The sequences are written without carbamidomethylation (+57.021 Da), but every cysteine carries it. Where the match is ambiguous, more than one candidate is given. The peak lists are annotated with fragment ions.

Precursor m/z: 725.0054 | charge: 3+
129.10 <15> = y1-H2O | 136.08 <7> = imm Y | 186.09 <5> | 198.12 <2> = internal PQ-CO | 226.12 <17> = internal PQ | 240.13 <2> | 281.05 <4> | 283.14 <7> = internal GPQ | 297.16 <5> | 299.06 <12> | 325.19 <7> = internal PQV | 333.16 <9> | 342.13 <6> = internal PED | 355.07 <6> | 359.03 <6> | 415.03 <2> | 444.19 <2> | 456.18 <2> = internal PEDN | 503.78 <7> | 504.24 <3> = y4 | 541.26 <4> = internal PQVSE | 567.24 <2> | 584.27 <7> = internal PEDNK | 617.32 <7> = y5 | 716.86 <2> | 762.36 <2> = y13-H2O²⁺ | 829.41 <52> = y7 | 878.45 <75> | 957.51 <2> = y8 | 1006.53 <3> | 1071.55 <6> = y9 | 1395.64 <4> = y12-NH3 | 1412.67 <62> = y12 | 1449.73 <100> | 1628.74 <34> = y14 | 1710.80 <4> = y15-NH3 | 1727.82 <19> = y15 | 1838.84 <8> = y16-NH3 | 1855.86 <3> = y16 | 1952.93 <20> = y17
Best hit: YGPQVSEPEDNKPDINNEK, 99%
Theoretical neutral mass: 2171.9971 Da | Explained intensity: 55% | Backbone bonds with an ion: 10 of 18 | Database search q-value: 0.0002 | Source protein: DNA helicase MCM9 (LOC113496526, A0A7E5VTI2) | Location: 47-65 | Protein's organism: Trichoplusia ni

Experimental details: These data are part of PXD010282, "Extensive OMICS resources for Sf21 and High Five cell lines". Organisms in this study: Spodoptera frugiperda and Trichoplusia ni. Recorded for this sample: strain: High Five; material: cells; extract: tryptic peptides, high pH reversed-phase prefractionated; method: MaxQuant Andromeda peak list, HCD FTMS. Proteolysis was carried out with trypsin. These are deconvoluted peaks, so an ion of higher charge, the precursor included, can appear at its 1+ m/z.